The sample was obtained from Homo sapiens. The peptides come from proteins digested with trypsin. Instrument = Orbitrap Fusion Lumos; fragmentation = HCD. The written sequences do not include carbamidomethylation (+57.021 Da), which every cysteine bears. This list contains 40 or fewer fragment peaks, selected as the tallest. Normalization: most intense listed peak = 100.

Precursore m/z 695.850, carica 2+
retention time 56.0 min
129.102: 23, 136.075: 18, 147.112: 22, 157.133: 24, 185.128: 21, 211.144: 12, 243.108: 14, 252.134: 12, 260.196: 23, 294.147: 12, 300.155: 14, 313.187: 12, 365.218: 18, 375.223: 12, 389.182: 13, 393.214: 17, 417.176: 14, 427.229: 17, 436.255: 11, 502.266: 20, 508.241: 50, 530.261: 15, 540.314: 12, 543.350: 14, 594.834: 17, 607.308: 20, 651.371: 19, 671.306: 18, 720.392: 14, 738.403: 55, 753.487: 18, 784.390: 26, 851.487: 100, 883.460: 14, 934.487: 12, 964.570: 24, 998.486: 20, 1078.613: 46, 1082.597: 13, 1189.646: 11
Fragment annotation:
147.112	y(1)
294.147	y(2)
671.306	y(5)
784.390	y(6)
393.214	b(4)
508.241	b(5)
607.308	b(6)
720.392	b(7)
883.460	b(8)
998.486	b(9)
129.102	y(1)-H2O
934.487	y(8)-CH4SO
252.134	a(3)
365.218	a(4)
300.155	internal ALD
136.075	imm(Y)
Rank 1: [Gln->pyro-Glu]-QPALDVLYDVM[Oxidation]K
P(correct): 0.99
Could also be: none in contention
Modified residues: cyclisation to pyroglutamate on the N-terminus and oxidation on M11
Bonds covered: 8 of 11
From protein: Eukaryotic translation initiation factor 3 subunit A (EIF3A, Q14152)
Residues: 25-36
Likely interfering peptide: LAQNILSYLDLK (2+), giving b(2) 185.128, y(2) 260.196, b(3) 313.187, y(3) 375.223, b(4) 427.229, b(5) 540.314, y(5) 651.371, y(6) 738.403, y(7) 851.487, y(8) 964.570, y(9) 1078.613